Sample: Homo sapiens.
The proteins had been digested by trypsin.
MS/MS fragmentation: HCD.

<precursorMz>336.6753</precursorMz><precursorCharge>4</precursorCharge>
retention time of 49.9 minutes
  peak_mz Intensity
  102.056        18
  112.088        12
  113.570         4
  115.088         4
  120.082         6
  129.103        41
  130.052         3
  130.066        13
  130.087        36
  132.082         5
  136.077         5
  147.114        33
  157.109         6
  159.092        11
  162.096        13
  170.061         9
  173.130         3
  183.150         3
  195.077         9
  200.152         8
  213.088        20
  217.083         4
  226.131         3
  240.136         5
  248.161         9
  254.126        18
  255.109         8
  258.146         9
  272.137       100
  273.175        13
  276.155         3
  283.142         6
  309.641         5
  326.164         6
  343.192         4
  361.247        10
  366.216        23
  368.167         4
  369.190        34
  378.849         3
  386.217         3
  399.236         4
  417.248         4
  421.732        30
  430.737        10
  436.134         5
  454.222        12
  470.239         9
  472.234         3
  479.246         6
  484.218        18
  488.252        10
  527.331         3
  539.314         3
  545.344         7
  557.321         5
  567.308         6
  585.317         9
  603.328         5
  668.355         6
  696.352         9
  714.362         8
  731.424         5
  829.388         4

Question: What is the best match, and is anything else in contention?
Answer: RDPDEWRLEK 99%

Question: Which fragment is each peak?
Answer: 102.06 is immonium E | 112.09 is immonium R-NH3 | 129.10 is y1-H2O+ | 130.09 is y1-NH3+ | 147.11 is y1+ | 159.09 is immonium W | 213.09 is int DP | 254.13 is b2-H2O+ | 255.11 is b2-NH3+ | 258.15 is y2-H2O+ | 272.14 is b2+ | 273.18 is y4++ | 276.16 is y2+ | 343.19 is int WR | 366.22 is y5++ | 369.19 is b3+ | 399.24 is int RLE | 421.73 is y6-H2O++ | 430.74 is y6++ | 454.22 is int EWR-H2O | 472.23 is int EWR | 479.25 is y7-H2O++ | 484.22 is b4+ | 488.25 is y7++ | 527.33 is y4-H2O+ | 545.34 is y4+ | 585.32 is int EWRL | 731.42 is y5+

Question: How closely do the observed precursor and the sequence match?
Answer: Error in ppm: +6.8 (calculated m/z 336.6730).

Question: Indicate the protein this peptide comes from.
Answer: Vesicle transport protein USE1 (USE1, Q9NZ43), residues 25 to 34.

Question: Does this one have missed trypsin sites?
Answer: 2: after R1 and R7.